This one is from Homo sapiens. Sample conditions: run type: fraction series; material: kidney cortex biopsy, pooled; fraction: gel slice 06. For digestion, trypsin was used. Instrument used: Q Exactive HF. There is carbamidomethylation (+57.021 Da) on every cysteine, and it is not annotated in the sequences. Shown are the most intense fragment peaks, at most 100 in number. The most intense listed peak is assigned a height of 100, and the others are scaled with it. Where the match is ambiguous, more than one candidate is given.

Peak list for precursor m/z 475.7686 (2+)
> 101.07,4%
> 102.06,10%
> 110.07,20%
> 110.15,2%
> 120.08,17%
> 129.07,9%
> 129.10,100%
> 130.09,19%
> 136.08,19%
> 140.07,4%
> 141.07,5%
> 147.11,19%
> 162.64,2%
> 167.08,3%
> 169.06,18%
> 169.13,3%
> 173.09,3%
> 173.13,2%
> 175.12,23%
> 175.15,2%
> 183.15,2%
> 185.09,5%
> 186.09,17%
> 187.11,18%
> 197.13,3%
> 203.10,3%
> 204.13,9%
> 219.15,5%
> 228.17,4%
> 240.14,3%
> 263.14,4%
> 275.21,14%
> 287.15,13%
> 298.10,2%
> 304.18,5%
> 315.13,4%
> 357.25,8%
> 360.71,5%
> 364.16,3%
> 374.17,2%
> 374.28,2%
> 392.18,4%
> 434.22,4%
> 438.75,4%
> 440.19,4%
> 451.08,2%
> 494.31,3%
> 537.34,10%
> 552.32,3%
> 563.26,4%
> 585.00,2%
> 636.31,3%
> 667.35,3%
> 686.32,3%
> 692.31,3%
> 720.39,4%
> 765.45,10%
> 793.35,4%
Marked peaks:
147.11 y1
275.21 y2
374.28 y3
537.34 y4
765.45 y6
186.09 b2
315.13 b3
129.10 y1-H2O
130.09 y1-NH3
357.25 y3-NH3
438.75 y7-NH3++
169.06 b2-NH3
298.10 b3-NH3
374.17 internal EVY-H2O
392.18 internal EVY
101.07 imm(Q)
102.06 imm(E)
136.08 imm(Y)
Likeliest peptide: GQEVYVKK
Est. probability: 0.99
Theoretical neutral mass: 949.5233 Da | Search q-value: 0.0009 | Protein: Angiopoietin-1 receptor (TEK, Q02763) | Order taken from the database: G1-Q2